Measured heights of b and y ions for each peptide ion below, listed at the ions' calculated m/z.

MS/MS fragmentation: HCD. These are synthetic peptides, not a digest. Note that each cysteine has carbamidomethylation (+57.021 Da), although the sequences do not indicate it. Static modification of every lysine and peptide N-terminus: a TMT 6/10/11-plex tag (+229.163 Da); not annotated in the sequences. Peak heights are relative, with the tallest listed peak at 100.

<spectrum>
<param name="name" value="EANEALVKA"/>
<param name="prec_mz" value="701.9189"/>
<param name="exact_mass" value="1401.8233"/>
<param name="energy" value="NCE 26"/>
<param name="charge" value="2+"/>
<moz>359.213 430.250 447.313 544.293 546.381 657.395 659.465 673.335 730.502 744.373 857.457 859.545 956.525 973.588 1044.625</moz>
<RelativeIntensity>26 17 34 12 22 100 17 30 34 22 30 9 33 20 31</RelativeIntensity>
<ann>"b(1)" "b(2)" "y(2)" "b(3)" "y(3)" "b(8)^2+" "y(4)" "b(4)" "y(5)" "b(5)" "b(6)" "y(6)" "b(7)" "y(7)" "y(8)"</ann>
</spectrum>

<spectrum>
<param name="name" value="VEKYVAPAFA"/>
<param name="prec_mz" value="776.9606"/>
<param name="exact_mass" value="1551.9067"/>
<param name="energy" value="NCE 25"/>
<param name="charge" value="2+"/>
<moz>237.123 308.160 329.239 405.213 458.281 476.250 539.339 574.858 623.384 658.903 732.437 815.539 978.602 1077.671 1095.640 1148.708 1224.683</moz>
<RelativeIntensity>11 1 6 47 5 13 35 100 10 66 68 2 3 11 2 25 2</RelativeIntensity>
<ann>"y(2)" "y(3)" "b(1)" "y(4)" "b(2)" "y(5)" "b(5)^2+" "b(6)^2+" "b(7)^2+" "b(8)^2+" "b(9)^2+" "b(3)" "b(4)" "b(5)" "y(8)" "b(6)" "y(9)"</ann>
</spectrum>

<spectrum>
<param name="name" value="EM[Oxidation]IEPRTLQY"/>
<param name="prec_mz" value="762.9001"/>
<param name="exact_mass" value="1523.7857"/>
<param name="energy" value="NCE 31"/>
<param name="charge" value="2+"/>
<moz>310.140 359.213 506.248 619.332 672.363 748.375 777.425 906.468 1019.552 1102.576 1166.587</moz>
<RelativeIntensity>3 17 3 6 11 46 100 6 6 11 3</RelativeIntensity>
<ann>"y(2)" "b(1)" "b(2)" "b(3)" "b(9)^2+" "b(4)" "y(6)" "y(7)" "y(8)" "b(7)" "y(9)"</ann>
</spectrum>